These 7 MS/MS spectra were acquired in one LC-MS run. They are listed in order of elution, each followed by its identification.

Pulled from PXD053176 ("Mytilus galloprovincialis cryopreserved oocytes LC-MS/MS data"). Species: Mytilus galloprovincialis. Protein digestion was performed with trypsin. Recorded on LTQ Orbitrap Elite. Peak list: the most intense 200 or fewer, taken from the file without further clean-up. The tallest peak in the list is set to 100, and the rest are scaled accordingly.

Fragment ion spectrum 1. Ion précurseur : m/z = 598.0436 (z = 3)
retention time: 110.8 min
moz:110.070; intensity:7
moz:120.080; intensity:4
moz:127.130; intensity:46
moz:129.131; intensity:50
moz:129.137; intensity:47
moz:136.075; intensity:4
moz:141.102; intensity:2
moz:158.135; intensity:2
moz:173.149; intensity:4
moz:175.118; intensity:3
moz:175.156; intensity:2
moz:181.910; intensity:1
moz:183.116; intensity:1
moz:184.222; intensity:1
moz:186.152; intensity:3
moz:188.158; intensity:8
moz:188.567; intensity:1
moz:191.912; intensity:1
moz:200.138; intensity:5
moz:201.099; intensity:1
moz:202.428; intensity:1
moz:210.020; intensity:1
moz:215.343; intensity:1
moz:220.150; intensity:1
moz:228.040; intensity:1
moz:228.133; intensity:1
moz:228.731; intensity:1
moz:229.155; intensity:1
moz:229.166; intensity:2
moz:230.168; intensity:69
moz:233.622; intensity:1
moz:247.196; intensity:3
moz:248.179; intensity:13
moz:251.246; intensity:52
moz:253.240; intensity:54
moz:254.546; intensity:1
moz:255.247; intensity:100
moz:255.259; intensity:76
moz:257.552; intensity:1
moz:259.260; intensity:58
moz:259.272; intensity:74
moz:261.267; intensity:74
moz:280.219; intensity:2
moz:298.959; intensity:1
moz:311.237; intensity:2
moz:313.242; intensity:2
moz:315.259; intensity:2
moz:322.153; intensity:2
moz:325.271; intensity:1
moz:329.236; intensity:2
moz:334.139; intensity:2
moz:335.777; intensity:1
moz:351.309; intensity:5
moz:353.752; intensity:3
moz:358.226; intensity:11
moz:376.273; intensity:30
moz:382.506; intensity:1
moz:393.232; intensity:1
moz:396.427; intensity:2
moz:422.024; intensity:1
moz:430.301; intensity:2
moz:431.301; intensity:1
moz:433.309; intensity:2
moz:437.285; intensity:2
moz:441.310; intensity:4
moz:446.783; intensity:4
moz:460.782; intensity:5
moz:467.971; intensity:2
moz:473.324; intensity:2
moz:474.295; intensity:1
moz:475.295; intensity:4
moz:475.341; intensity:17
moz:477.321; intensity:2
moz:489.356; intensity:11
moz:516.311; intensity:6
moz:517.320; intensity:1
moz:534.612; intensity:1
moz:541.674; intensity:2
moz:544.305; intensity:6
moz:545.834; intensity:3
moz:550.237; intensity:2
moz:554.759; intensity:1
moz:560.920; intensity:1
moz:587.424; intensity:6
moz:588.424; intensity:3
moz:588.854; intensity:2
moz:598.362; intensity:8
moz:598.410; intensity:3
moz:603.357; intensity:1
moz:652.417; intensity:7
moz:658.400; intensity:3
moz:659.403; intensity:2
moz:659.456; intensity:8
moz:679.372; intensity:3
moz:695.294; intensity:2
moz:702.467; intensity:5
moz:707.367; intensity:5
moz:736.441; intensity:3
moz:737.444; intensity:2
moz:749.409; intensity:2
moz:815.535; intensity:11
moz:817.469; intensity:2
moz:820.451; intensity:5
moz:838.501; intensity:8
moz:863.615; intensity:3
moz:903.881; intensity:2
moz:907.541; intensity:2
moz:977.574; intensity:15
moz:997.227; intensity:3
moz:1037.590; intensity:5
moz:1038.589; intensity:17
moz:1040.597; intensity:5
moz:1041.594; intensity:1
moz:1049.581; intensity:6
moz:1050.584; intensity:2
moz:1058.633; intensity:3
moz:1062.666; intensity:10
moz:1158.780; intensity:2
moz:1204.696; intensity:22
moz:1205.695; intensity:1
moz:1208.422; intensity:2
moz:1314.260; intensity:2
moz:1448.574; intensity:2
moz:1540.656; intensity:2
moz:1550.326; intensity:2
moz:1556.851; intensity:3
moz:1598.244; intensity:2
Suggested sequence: (+229.16)-K(+229.16)FGEGINIVK(+229.16) - good, 90%
Elemental formula: C75[13C]12H145N16[15N]3O20
Intensity explained: 29%
Taxon: Mytilus galloprovincialis
Precursor neutral mass: 1791.109 Da
Residues whose order the peaks leave open: G3-E4
Identified fragments: imm(F) 120.08, reporter 127.13, reporter 129.13, reporter 129.14, tag ion 230.17, y1 376.27, b4^2 460.78, y2 475.34, b6^2 545.83, b1 587.42, b1 isotope 588.42, y9^2 603.36, y4 702.47, b5 977.57, y8 1058.63, b7 1204.70, b7 isotope 1205.70

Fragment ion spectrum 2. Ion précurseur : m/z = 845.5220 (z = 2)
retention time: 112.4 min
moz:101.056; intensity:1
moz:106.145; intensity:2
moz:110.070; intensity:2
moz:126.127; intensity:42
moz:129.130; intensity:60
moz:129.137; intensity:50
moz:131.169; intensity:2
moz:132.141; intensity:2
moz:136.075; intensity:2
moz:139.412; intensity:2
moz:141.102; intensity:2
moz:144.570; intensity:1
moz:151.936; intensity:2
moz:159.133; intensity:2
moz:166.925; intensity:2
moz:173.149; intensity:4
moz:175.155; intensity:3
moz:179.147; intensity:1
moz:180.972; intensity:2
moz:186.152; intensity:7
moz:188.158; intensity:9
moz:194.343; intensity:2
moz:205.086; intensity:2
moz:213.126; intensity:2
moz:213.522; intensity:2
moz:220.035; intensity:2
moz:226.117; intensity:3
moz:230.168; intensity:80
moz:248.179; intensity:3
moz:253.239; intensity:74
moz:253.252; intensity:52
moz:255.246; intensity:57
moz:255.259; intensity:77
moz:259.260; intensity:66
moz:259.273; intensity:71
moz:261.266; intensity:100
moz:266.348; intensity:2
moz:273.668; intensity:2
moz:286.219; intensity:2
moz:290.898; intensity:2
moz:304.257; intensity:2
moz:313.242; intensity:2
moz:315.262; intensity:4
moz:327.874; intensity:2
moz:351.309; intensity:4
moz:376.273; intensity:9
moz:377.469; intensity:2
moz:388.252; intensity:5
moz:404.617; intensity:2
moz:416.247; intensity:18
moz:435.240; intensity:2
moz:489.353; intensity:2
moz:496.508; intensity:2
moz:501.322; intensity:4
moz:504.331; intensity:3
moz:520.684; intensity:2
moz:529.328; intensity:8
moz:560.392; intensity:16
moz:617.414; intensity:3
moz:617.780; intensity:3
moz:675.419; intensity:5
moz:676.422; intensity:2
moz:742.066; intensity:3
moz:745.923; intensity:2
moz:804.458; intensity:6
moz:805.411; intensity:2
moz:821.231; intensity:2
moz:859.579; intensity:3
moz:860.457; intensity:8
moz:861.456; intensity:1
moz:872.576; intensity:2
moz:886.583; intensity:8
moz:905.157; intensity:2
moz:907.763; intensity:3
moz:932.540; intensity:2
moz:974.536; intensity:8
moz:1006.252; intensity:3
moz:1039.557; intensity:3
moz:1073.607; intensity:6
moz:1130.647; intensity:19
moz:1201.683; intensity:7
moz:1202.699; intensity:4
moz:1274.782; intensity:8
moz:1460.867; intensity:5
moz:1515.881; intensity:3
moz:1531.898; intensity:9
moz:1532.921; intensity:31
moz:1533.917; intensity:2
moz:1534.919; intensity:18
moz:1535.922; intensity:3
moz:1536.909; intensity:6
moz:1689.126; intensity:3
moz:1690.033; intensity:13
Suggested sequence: (+229.16)-WLK(+229.16)EDALK(+229.16) - good, 90%
Elemental formula: C71[13C]12H135N14[15N]3O19
Intensity explained: 33%
Precursor neutral mass: 1689.029 Da
Residues whose order the peaks leave open: none
Identified fragments: reporter 126.13, reporter 129.13, reporter 129.14, tag ion 230.17, y1 376.27, a1 388.25, b1 416.25, y2 489.35, b2 529.33, y3 560.39, y4 675.42, y4 isotope 676.42, y5 804.46, b3 886.58, b5 1130.65, b6 1201.68, y7 1274.78, precursor 1690.03

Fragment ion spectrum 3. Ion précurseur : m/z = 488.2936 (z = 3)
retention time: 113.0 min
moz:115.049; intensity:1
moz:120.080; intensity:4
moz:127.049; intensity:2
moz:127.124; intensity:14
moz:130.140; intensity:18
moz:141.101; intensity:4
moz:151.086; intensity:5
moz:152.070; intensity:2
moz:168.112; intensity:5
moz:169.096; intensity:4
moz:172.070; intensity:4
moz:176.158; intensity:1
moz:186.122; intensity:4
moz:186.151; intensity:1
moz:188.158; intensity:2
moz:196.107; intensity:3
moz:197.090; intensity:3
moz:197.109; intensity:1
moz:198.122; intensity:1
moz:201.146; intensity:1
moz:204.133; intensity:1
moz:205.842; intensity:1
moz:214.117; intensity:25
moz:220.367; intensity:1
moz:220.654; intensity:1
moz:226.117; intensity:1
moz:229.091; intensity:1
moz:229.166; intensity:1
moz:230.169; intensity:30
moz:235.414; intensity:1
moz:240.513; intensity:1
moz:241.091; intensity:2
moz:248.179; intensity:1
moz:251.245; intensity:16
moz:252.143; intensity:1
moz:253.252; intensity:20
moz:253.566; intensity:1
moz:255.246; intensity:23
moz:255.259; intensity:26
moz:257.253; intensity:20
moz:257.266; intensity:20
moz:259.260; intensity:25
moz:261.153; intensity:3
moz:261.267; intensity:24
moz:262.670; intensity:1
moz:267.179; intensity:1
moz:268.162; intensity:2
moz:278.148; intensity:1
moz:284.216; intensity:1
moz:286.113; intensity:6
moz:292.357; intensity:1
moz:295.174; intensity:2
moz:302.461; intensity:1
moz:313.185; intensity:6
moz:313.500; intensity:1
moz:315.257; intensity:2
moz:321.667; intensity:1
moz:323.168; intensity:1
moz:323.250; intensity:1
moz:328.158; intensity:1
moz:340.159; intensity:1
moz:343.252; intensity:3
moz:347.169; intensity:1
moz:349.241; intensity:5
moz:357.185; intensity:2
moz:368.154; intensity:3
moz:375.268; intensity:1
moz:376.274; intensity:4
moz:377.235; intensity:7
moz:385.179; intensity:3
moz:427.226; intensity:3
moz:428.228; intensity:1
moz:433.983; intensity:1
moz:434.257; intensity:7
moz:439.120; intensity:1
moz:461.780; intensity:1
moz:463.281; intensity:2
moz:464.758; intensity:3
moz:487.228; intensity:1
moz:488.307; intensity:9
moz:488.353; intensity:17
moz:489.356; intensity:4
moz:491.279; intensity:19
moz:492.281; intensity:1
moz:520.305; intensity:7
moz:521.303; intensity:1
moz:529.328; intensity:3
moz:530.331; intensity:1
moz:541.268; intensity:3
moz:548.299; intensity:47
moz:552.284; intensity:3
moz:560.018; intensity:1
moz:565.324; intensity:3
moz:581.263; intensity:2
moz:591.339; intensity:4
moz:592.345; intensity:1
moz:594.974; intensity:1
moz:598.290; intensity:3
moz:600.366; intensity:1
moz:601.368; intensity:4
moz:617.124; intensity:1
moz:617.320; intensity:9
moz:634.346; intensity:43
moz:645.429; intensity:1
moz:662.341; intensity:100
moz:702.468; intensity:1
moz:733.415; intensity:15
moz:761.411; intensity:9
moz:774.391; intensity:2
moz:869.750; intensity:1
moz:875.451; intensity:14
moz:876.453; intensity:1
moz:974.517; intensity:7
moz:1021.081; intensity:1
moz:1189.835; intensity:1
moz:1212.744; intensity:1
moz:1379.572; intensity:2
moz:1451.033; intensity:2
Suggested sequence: (+229.16)-FGGGNVNVLK(+229.16) - firm, 99%
Elemental formula: C61[13C]8H113N15[15N]2O17
Intensity explained: 51%
Taxon: Mytilus galloprovincialis
Precursor neutral mass: 1461.859 Da
Residues whose order the peaks leave open: none
Identified fragments: imm(F) 120.08, reporter 127.12, reporter 130.14, int GGG 172.07, int GGN 229.09, tag ion 230.17, int GGGN 286.11, int VNV 313.19, int NVN 328.16, a1 349.24, y1 376.27, b1 377.24, int GNVN 385.18, int NVNV 427.23, int NVNV isotope 428.23, b2 434.26, a3 463.28, b3 491.28, b3 isotope 492.28, a4 520.31, a4 isotope 521.30, b4 548.30, a5 634.35, b5 662.34, y4 702.47, a6 733.42, b6 761.41, b7 875.45, b7 isotope 876.45, b8 974.52

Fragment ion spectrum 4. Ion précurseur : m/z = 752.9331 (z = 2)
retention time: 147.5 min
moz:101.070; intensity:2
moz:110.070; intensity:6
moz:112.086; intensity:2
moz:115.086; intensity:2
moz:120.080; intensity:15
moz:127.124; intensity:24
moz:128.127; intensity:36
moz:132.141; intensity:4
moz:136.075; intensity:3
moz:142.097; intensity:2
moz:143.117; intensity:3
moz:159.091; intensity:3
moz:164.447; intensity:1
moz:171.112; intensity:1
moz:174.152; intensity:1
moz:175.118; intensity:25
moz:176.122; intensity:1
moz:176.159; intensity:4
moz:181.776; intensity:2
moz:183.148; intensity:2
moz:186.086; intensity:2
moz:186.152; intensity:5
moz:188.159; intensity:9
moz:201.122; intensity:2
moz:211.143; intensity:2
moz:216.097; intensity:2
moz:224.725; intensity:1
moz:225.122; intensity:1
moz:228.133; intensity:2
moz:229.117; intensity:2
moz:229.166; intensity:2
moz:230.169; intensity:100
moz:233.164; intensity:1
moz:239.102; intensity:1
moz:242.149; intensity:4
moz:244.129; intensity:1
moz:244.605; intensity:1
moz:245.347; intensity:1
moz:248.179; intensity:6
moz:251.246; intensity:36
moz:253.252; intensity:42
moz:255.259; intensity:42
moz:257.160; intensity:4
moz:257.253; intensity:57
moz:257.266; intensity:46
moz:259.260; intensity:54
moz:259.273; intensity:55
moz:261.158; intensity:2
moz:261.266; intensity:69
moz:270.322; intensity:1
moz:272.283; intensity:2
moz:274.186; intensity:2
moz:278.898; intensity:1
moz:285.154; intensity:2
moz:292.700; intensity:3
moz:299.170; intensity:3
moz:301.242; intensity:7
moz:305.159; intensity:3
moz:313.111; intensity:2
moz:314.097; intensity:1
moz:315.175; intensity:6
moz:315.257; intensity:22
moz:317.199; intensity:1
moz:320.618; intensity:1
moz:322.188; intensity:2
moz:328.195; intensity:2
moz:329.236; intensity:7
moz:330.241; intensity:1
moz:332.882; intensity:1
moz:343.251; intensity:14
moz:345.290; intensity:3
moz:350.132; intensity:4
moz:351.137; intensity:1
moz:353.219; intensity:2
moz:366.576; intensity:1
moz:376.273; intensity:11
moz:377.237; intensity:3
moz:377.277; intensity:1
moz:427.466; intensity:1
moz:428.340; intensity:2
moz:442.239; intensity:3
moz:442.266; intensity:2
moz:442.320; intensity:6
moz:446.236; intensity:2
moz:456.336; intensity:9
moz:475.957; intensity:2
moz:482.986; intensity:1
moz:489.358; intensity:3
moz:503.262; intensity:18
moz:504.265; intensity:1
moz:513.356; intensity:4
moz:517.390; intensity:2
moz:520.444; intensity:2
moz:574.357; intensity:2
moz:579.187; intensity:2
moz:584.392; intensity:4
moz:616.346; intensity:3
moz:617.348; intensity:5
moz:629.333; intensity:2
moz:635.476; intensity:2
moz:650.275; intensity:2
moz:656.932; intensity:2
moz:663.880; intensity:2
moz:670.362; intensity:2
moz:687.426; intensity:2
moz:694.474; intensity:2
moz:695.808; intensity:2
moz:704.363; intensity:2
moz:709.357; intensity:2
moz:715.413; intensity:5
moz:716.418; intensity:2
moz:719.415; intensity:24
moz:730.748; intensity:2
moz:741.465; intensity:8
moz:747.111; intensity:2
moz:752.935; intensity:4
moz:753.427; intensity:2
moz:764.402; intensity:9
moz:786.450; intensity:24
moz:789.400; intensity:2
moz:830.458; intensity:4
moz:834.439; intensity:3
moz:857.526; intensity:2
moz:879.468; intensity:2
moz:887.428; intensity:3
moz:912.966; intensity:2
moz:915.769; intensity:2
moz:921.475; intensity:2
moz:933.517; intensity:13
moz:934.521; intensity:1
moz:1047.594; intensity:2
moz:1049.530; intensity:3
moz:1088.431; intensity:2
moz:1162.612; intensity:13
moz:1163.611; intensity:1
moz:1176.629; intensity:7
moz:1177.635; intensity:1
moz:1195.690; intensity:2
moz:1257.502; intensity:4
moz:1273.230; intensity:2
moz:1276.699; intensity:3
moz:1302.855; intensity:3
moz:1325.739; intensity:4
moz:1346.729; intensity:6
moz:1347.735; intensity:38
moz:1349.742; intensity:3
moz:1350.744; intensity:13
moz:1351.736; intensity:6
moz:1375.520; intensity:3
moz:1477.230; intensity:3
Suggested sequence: (+229.16)-ILQSDFLNAVR - firm, 99%
Elemental formula: C65[13C]4H114N17[15N]O19
Intensity explained: 31%
Taxon: Mytilus galloprovincialis
Precursor neutral mass: 1503.852 Da
Residues whose order the peaks leave open: L7-A9
Identified fragments: imm(Q) 101.07, imm(R-17) 112.09, imm(F) 120.08, reporter 127.12, reporter 128.13, y1 175.12, y1 isotope 176.12, tag ion 230.17, y2-17 257.16, y2 274.19, a1 315.26, y3-17 328.20, b1 343.25, a2 428.34, y4-17 442.24, b2 456.34, b3 584.39, y6 719.42, precursor^2 752.94, b5 786.45, y7 834.44, y8 921.48, b6 933.52, b6 isotope 934.52, y9 1049.53, y10 1162.61, y10 isotope 1163.61

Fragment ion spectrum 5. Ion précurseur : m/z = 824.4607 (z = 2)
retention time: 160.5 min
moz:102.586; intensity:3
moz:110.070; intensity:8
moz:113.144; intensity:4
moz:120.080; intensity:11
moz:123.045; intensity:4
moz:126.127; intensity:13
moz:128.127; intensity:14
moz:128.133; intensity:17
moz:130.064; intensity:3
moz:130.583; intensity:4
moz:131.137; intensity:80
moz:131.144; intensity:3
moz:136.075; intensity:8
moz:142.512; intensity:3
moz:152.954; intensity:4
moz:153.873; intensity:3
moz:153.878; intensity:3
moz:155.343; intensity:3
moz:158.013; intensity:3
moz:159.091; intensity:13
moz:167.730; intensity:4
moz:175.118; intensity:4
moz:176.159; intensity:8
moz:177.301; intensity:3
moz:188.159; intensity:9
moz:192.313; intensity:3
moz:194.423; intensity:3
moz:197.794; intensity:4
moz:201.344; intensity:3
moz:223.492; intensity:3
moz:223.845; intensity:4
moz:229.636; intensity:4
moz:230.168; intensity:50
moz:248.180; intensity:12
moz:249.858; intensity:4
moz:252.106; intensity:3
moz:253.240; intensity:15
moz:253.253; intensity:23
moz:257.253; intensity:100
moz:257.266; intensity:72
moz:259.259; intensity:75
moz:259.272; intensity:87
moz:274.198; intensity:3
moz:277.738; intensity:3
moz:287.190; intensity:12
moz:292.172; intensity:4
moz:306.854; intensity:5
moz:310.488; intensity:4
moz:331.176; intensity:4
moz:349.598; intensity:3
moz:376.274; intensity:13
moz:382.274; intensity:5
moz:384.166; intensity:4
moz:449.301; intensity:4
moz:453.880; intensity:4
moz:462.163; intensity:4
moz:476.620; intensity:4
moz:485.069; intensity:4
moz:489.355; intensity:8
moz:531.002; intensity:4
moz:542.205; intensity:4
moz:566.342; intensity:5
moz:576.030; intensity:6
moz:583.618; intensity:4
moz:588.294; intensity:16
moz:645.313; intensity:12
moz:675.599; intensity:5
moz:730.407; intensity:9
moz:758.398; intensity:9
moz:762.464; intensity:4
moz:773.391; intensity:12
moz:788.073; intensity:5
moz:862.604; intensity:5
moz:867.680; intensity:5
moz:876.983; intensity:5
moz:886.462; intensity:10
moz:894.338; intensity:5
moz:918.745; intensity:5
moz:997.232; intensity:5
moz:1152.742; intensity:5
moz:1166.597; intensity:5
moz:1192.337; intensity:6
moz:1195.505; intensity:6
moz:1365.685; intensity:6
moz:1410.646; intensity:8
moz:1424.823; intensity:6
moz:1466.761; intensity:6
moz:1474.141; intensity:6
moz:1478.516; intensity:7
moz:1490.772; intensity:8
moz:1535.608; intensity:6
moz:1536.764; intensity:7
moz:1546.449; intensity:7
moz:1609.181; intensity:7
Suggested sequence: (+229.16)-GWDGIQSWLK(+229.16) - good, 90%
Elemental formula: C72[13C]8H120N16[15N]2O19
Intensity explained: 28%
Precursor neutral mass: 1646.907 Da
Residues whose order the peaks leave open: W2-D3, S7-W8
Identified fragments: reporter 126.13, reporter 128.13, reporter 128.13, reporter 131.14, reporter 131.14, imm(W) 159.09, tag ion 230.17, b1 287.19, y1 376.27, y2 489.36, b3 588.29, b4 645.31, a5 730.41, b5 758.40, y4 762.46, b6 886.46

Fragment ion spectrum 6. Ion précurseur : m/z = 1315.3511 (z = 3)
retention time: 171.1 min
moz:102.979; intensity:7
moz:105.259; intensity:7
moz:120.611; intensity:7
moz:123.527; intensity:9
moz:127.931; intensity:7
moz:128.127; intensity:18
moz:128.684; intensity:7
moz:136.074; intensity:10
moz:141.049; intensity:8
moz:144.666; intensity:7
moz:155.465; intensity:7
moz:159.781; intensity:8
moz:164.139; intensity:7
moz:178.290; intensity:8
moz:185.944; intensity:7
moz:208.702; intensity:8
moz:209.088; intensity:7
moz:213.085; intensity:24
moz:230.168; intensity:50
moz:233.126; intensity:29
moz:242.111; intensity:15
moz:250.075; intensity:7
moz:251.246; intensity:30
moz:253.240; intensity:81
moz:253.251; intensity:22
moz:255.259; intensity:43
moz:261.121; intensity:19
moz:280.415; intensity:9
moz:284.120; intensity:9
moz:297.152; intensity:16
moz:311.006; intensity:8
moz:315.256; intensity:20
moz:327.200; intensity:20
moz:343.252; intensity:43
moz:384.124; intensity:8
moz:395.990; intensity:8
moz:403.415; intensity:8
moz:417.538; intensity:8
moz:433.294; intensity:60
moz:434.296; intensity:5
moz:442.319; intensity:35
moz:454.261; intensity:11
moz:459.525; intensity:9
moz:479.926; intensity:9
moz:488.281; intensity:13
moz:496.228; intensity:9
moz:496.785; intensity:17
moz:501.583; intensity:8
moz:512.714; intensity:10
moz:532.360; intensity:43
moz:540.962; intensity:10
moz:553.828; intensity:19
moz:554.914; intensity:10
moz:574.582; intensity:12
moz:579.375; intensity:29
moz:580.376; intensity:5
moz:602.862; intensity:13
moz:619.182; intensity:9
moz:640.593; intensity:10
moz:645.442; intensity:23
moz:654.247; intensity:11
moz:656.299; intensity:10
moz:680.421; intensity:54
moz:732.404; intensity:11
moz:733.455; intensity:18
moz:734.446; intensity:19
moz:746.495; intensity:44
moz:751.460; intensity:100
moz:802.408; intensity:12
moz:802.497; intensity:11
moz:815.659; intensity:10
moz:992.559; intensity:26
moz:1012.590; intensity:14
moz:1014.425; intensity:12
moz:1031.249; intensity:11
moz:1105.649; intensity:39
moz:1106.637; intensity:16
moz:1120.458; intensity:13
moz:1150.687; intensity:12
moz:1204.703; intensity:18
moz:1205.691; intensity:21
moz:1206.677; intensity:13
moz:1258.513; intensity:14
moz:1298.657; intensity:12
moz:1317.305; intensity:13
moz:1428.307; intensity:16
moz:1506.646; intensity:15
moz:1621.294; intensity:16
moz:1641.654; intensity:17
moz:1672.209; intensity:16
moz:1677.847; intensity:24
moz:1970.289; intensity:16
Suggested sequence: (+229.16)-IVHTAPSGIVQSVNYPDPYPASTDC(+57.02)LWTIVGK(+229.16) - good, 90%
Elemental formula: C174[13C]8H281N41[15N]2O52S
Intensity explained: 44%
Taxon: Mytilus galloprovincialis
Precursor neutral mass: 3943.031 Da
Residues whose order the peaks leave open: P6-G8, Q11-D24, C25-W27, G31-K32
Identified fragments: reporter 128.13, imm(Y) 136.07, tag ion 230.17, int PSG 242.11, a1 315.26, b1 343.25, y2 433.29, y2 isotope 434.30, b2 442.32, int PSGIV 454.26, b8^2 496.79, y3 532.36, b3 579.38, b3 isotope 580.38, b10^2 602.86, y4 645.44, b4 680.42, b5-18 733.46, y5 746.50, b5 751.46, b8 992.56, b9 1105.65, b10 1204.70, y8 1205.69

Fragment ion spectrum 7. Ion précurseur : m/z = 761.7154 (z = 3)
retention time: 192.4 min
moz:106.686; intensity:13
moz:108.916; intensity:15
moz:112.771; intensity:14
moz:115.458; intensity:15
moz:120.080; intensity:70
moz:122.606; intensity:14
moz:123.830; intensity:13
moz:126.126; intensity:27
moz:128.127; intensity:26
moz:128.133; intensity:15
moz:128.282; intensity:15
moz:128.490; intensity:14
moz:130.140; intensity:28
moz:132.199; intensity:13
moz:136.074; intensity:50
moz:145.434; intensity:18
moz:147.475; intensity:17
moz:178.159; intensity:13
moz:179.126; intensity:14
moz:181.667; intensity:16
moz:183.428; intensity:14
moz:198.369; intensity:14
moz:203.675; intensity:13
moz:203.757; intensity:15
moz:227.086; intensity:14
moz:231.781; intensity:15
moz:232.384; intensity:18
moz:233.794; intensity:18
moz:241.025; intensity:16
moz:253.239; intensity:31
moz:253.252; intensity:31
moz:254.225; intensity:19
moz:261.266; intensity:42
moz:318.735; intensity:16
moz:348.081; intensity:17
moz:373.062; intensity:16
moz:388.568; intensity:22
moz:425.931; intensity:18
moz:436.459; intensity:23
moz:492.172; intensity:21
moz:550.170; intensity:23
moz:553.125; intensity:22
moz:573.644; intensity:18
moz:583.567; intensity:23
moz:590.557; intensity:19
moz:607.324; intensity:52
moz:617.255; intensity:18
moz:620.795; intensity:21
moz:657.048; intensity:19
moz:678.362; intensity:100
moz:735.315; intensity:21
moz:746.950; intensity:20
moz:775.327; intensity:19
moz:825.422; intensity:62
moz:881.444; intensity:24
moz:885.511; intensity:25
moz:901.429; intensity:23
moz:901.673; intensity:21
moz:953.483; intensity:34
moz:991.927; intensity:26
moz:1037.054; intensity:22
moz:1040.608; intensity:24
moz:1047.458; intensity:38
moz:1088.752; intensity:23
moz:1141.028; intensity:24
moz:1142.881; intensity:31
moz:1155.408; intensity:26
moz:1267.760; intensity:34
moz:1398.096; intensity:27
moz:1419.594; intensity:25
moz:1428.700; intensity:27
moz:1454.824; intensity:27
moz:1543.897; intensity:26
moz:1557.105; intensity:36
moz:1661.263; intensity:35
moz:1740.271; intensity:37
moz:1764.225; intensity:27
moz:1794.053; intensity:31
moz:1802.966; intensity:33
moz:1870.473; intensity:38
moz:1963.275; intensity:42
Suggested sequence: (+229.16)-FTEAFQAIVDSYGVSTYR - good, 90%
Elemental formula: C102[13C]4H156N23[15N]O32
Intensity explained: 25%
Taxon: Mytilus galloprovincialis
Precursor neutral mass: 2282.124 Da
Residues whose order the peaks leave open: F1-E3, A7-V9, D10-R18
Identified fragments: imm(F) 120.08, reporter 126.13, reporter 128.13, reporter 128.13, reporter 130.14, imm(Y) 136.07, b3 607.32, b4 678.36, b5 825.42, b6 953.48, y9 1047.46